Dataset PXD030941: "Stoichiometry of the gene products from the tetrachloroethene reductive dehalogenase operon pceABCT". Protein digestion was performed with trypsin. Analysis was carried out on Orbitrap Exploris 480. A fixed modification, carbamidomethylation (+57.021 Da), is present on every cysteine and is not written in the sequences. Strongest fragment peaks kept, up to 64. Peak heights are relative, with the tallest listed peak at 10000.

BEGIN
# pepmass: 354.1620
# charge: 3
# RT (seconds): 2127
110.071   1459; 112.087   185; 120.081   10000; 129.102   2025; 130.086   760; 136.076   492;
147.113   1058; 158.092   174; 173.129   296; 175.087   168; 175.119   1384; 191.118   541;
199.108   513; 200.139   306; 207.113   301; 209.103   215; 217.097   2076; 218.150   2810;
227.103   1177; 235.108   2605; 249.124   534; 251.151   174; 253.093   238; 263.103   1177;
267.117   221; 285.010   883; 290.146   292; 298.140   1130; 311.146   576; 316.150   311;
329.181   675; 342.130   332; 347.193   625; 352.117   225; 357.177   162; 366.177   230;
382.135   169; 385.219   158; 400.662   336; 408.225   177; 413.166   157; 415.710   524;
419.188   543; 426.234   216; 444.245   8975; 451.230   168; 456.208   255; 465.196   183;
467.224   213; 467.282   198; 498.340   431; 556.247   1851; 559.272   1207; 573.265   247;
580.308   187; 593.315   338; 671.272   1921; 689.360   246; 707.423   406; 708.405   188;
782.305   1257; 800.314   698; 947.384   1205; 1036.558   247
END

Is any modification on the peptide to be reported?
No, none.

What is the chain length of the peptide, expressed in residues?
The peptide has 8 residues.

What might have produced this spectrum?
- IFEDHEDR [confident, 99%]

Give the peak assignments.
175.12 -> y1, 290.15 -> y2, 419.19 -> y3, 556.25 -> y4, 671.27 -> y5, 800.31 -> y6, 400.66 -> y6^2+, 947.38 -> y7, 158.09 -> y1-17, 782.31 -> y6-18, 382.14 -> internal-EDH, 110.07 -> Imm-H, 112.09 -> Imm-R-17, 120.08 -> Imm-F

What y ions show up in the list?
y1, y2, y3, y4, y5, y6 and y7.

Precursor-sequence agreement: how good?
With a calculated m/z of 354.1613, the error comes to +1.9 ppm.

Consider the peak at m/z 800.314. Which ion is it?
The peak at m/z 800.314 comes from y6, that is, the last 6 residues (EDHEDR), charge 1+.